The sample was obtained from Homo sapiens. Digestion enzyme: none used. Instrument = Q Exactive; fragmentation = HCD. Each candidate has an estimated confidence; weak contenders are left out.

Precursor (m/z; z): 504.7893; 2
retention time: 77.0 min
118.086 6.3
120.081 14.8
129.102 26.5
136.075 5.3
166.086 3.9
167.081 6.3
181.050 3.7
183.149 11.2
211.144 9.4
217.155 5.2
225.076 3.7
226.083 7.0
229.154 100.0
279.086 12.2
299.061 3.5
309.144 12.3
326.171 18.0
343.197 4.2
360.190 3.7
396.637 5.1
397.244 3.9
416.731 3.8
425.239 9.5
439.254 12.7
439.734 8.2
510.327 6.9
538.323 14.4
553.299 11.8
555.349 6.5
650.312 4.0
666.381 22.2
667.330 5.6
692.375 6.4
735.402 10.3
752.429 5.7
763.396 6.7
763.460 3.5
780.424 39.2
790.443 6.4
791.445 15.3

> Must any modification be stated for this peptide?
Nope.

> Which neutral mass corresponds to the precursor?
1007.564 Da, calculated as (m/z − 1.00728) × 2.

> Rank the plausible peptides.
LDPVLQNPL [high, 99%]

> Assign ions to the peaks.
| m/z | ion |
|---|---|
| 229.154 | y2 |
| 343.197 | y3 |
| 326.171 | b3 |
| 425.239 | b4 |
| 538.323 | b5 |
| 666.381 | b6 |
| 780.424 | b7 |
| 211.144 | y2-H2O |
| 763.396 | b7-NH3 |
| 397.244 | a4 |
| 510.327 | a5 |
| 752.429 | a7 |

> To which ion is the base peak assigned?
The ion y2 gives the peak at m/z 229.154; it corresponds to the last 2 residues (PL), charge 1+.

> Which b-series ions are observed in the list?
b3, b4, b5, b6 and b7.

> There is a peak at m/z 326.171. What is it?
m/z 326.171 is b3: the first 3 residues (LDP), charge 1+.